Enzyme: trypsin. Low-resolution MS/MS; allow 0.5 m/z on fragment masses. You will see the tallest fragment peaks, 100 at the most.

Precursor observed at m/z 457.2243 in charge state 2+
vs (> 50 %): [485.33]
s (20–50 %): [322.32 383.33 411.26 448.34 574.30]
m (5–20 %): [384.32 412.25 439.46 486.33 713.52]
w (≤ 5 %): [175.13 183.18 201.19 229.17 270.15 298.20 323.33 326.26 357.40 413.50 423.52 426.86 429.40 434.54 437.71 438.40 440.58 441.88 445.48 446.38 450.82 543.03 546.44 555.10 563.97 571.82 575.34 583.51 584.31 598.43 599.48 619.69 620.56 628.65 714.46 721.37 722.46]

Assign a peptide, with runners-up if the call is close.
EADIYFR (prob. 95%)

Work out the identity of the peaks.
175.13: y1, 322.32: y2, 485.33: y3, 598.43: y4, 713.52: y5, 357.40: y5²⁺, 429.40: b4, 298.20: b3-H2O, 411.26: b4-H2O, 574.30: b5-H2O, 721.37: b6-H2O, 448.34: precursor-H2O²⁺, 412.25: b4-H2O iso1, 486.33: y3 iso1, 599.48: y4 iso1, 714.46: y5 iso1, 722.46: b6-H2O iso1

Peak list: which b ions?
b4.